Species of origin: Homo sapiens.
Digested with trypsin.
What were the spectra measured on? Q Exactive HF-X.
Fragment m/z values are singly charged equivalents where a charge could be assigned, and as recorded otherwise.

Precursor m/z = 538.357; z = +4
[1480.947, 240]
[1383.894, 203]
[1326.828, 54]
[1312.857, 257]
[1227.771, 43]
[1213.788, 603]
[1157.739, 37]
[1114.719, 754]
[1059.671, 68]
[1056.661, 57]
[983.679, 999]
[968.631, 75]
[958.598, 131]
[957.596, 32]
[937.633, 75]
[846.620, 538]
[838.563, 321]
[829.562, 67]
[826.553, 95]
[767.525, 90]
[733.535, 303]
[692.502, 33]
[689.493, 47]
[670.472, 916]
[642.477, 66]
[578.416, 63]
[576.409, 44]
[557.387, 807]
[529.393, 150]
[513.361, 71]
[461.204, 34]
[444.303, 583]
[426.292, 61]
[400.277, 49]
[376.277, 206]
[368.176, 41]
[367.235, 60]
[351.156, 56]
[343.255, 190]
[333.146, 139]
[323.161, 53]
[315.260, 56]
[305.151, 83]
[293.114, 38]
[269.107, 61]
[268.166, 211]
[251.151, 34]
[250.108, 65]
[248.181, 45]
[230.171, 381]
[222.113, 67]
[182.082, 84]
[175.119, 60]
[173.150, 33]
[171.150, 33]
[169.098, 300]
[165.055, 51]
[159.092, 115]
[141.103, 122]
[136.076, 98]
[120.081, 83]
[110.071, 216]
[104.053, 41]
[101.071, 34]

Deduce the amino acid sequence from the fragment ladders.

Charge 4+ and m/z 538.357 put the neutral mass of the precursor at 2149.399 Da.

Starting from water plus a proton (19.018), the y series reads from the C-terminus:
y1 376.277: +357.259 = K(+229.16)
y2 733.535: +357.258 = K(+229.16)
y3 846.620: +113.085 = L/I
y4 983.679: +137.059 = H
y5 1114.719: +131.040 = M
y6 1213.788: +99.069 = V
y7 1312.857: +99.069 = V
y8 1383.894: +71.037 = A
y9 1480.947: +97.053 = P
Difference between MH+ and the last y ion: 669.46 = residues left unassigned

b ladder as read from the N-terminus, with a proton (1.007) as the base:
b1 343.255: +342.248 = L/I with the terminal +229.16
b2 444.303: +101.048 = T
b3 557.387: +113.084 = L/I
b4 670.472: +113.085 = L/I
b5 767.525: +97.053 = P
b6 838.563: +71.038 = A
b7 937.633: +99.070 = V

Record: peptide [TMT6plex]-LTLLPAVVMHLK[TMT6plex]K[TMT6plex], matched; mass 2149.399 Da, calculated. The ladders do not distinguish L from I.

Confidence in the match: 0.99
Identified fragments: 376.277: y1 | 733.535: y2 | 846.620: y3 | 983.679: y4 | 1114.719: y5 | 1213.788: y6 | 1312.857: y7 | 1383.894: y8 | 1480.947: y9 | 343.255: b1 | 444.303: b2 | 557.387: b3 | 670.472: b4 | 767.525: b5 | 838.563: b6 | 937.633: b7 | 426.292: b2-H2O | 315.260: a1 | 529.393: a3 | 642.477: a4 | 141.103: internal PA-CO | 169.098: internal PA | 251.151: internal HL | 268.166: internal PAV | 269.107: internal MH | 367.235: internal PAVV | 368.176: internal VMH | 104.053: Imm-M | 110.071: Imm-H | 230.171: tag ion